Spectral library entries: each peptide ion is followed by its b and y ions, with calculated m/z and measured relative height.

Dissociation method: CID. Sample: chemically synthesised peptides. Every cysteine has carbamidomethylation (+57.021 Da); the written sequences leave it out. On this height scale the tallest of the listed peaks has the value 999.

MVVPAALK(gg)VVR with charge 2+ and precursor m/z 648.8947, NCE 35
231.116 -- 100 <b2+>
274.187 -- 20 <y2+>
330.185 -- 100 <b3+>
373.256 -- 40 <y3+>
400.261 -- 10 <y6++>
427.237 -- 30 <b4+>
435.780 -- 10 <y7++>
484.306 -- 999 <y8++>
498.274 -- 10 <b5+>
533.840 -- 400 <y9++>
561.839 -- 10 <b10++>
569.312 -- 40 <b6+>
583.374 -- 40 <y10++>
615.394 -- 60 <y4+>
682.396 -- 20 <b7+>
728.478 -- 50 <y5+>
799.515 -- 40 <y6+>
870.552 -- 20 <y7+>
924.534 -- 20 <b8+>
967.605 -- 480 <y8+>
1023.602 -- 20 <b9+>
1066.673 -- 30 <y9+>
1122.670 -- 30 <b10+>

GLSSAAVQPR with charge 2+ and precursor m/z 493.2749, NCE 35
171.113 -- 80 <b2+>
175.119 -- 290 <y1+>
258.145 -- 140 <b3+>
272.172 -- 889 <y2+>
285.672 -- 150 <y5++>
321.190 -- 30 <y6++>
345.177 -- 50 <b4+>
364.706 -- 20 <y7++>
400.230 -- 999 <y3+>
408.222 -- 420 <y8++>
416.214 -- 480 <b5+>
464.764 -- 70 <y9++>
487.251 -- 190 <b6+>
499.299 -- 589 <y4+>
570.336 -- 999 <y5+>
586.320 -- 589 <b7+>
641.373 -- 270 <y6+>
714.378 -- 589 <b8+>
728.405 -- 190 <y7+>
811.431 -- 180 <b9+>
815.437 -- 230 <y8+>

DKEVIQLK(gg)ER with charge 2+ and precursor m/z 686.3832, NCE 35
244.129 -- 100 <b2+>
304.162 -- 80 <y2+>
357.195 -- 80 <b6++>
373.172 -- 190 <b3+>
450.767 -- 20 <y6++>
472.240 -- 300 <b4+>
500.301 -- 10 <y7++>
546.299 -- 460 <y3+>
564.822 -- 50 <y8++>
585.324 -- 300 <b5+>
599.327 -- 10 <b9++>
628.870 -- 819 <y9++>
659.383 -- 500 <y4+>
713.383 -- 100 <b6+>
787.442 -- 879 <y5+>
826.467 -- 180 <b7+>
900.526 -- 999 <y6+>
999.595 -- 539 <y7+>
1068.605 -- 100 <b8+>
1128.637 -- 410 <y8+>
1197.647 -- 70 <b9+>

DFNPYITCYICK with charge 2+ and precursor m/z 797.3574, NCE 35
263.103 -- 50 <b2+>
307.143 -- 80 <y2+>
377.146 -- 120 <b3+>
420.228 -- 40 <y3+>
474.198 -- 20 <b4+>
560.762 -- 10 <y8++>
583.291 -- 80 <y4+>
609.288 -- 360 <y9++>
637.262 -- 50 <b5+>
666.310 -- 649 <y10++>
739.844 -- 30 <y11++>
743.321 -- 170 <y5+>
750.346 -- 340 <b6+>
844.369 -- 719 <y6+>
851.393 -- 70 <b7+>
957.453 -- 160 <y7+>
1011.424 -- 40 <b8+>
1120.517 -- 80 <y8+>
1174.487 -- 40 <b9+>
1217.569 -- 999 <y9+>
1287.571 -- 100 <b10+>
1331.612 -- 90 <y10+>
1447.602 -- 60 <b11+>

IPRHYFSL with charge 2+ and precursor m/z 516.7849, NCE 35
219.134 -- 180 <y2+>
252.656 -- 10 <b4++>
333.666 -- 20 <y5++>
334.187 -- 150 <b5++>
366.202 -- 100 <y3+>
367.245 -- 50 <b3+>
407.722 -- 709 <b6++>
411.716 -- 30 <y6++>
451.238 -- 889 <b7++>
460.243 -- 999 <y7++>
504.304 -- 490 <b4+>
529.266 -- 30 <y4+>
666.325 -- 230 <y5+>
667.367 -- 579 <b5+>
814.436 -- 470 <b6+>
822.426 -- 90 <y6+>
901.468 -- 40 <b7+>
919.478 -- 120 <y7+>

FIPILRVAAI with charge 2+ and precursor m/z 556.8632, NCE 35
203.139 -- 20 <y2+>
261.160 -- 80 <b2+>
426.787 -- 999 <y8++>
455.797 -- 20 <b8++>
471.297 -- 10 <b4+>
483.329 -- 50 <y9++>
491.316 -- 70 <b9++>
529.346 -- 30 <y5+>
584.381 -- 10 <b5+>
642.430 -- 20 <y6+>
740.482 -- 10 <b6+>
852.567 -- 340 <y8+>
910.587 -- 90 <b8+>
981.624 -- 20 <b9+>

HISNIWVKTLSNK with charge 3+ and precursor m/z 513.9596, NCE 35
226.616 -- 30 <b4++>
251.150 -- 180 <b2+>
261.156 -- 20 <y2+>
345.711 -- 50 <y6++>
348.188 -- 60 <y3+>
376.198 -- 80 <b6++>
395.245 -- 50 <y7++>
425.732 -- 50 <b7++>
452.225 -- 70 <b4+>
461.272 -- 70 <y4+>
488.285 -- 100 <y8++>
489.780 -- 20 <b8++>
540.303 -- 30 <b9++>
544.827 -- 50 <y9++>
562.320 -- 330 <y5+>
565.309 -- 430 <b5+>
596.846 -- 40 <b10++>
601.848 -- 30 <y10++>
640.362 -- 20 <b11++>
645.364 -- 999 <y11++>
690.414 -- 300 <y6+>
697.383 -- 100 <b12++>
701.906 -- 450 <y12++>
751.389 -- 180 <b6+>
789.483 -- 190 <y7+>
850.457 -- 200 <b7+>
975.562 -- 70 <y8+>

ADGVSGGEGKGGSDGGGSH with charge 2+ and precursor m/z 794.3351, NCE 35
243.109 -- 10 <y2+>
244.093 -- 31 <b3+>
300.130 -- 21 <y3+>
343.161 -- 21 <b4+>
357.152 -- 21 <y4+>
414.173 -- 371 <y5+>
429.689 -- 21 <y10++>
430.193 -- 21 <b5+>
458.199 -- 21 <y11++>
487.215 -- 31 <b6+>
529.200 -- 41 <y6+>
544.236 -- 10 <b7+>
551.231 -- 31 <y13++>
579.742 -- 103 <y14++>
616.232 -- 62 <y7+>
623.258 -- 577 <y15++>
644.774 -- 31 <b16++>
672.792 -- 62 <y16++>
673.254 -- 196 <y8+>
701.303 -- 999 <y17++>
716.800 -- 31 <b18++>
730.275 -- 433 <y9+>
758.817 -- 62 <y18++>
858.370 -- 185 <y10+>
915.417 -- 371 <b11+>
972.438 -- 41 <b12+>
1044.434 -- 62 <y12+>
1059.470 -- 21 <b13+>
1101.456 -- 103 <y13+>
1158.477 -- 175 <y14+>
1174.497 -- 443 <b14+>
1231.519 -- 21 <b15+>
1245.509 -- 299 <y15+>
1288.540 -- 31 <b16+>
1345.562 -- 51 <b17+>
1432.594 -- 185 <b18+>

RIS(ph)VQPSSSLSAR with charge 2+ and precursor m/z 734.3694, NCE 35
246.156 -- 30 <y2+>
270.192 -- 70 <b2+>
333.188 -- 50 <y3+>
354.188 -- 10 <y7++>
381.189 -- 20 <b6++>
402.714 -- 20 <y8++>
424.705 -- 20 <b7++>
437.191 -- 20 <b3+>
446.272 -- 40 <y4+>
466.743 -- 20 <y9++>
516.278 -- 30 <y10++>
533.304 -- 60 <y5+>
536.259 -- 60 <b4+>
568.279 -- 50 <b10++>
599.777 -- 40 <y11++>
611.795 -- 50 <b11++>
620.336 -- 80 <y6+>
647.314 -- 80 <b12++>
656.319 -- 80 <y12++>
664.318 -- 719 <b5+>
707.368 -- 310 <y7+>
761.371 -- 20 <b6+>
804.421 -- 999 <y8+>
848.403 -- 40 <b7+>
932.480 -- 490 <y9+>
935.435 -- 10 <b8+>
1022.467 -- 40 <b9+>
1031.548 -- 340 <y10+>
1135.551 -- 30 <b10+>
1198.546 -- 90 <y11+>
1222.583 -- 20 <b11+>
1293.620 -- 30 <b12+>
1311.630 -- 20 <y12+>

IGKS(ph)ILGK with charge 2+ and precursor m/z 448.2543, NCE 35
147.113 -- 170 <y1+>
171.113 -- 160 <b2+>
204.134 -- 450 <y2+>
215.655 -- 40 <y4++>
233.607 -- 120 <b4++>
290.149 -- 20 <b5++>
299.208 -- 230 <b3+>
317.218 -- 300 <y3+>
346.691 -- 50 <b6++>
363.202 -- 460 <y6++>
375.202 -- 100 <b7++>
391.712 -- 999 <y7++>
430.302 -- 619 <y4+>
466.206 -- 60 <b4+>
579.290 -- 90 <b5+>
597.301 -- 300 <y5+>
692.374 -- 350 <b6+>
725.396 -- 220 <y6+>
749.396 -- 170 <b7+>
782.417 -- 619 <y7+>

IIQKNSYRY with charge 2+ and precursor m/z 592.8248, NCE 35
227.175 -- 138 <b2+>
242.168 -- 46 <b4++>
338.182 -- 77 <y2+>
355.234 -- 184 <b3+>
415.711 -- 61 <y6++>
479.741 -- 277 <y7++>
483.329 -- 46 <b4+>
501.246 -- 108 <y3+>
502.288 -- 292 <b8++>
536.283 -- 461 <y8++>
588.278 -- 77 <y4+>
684.404 -- 31 <b6+>
702.321 -- 999 <y5+>
830.416 -- 676 <y6+>
847.467 -- 15 <b7+>
958.474 -- 569 <y7+>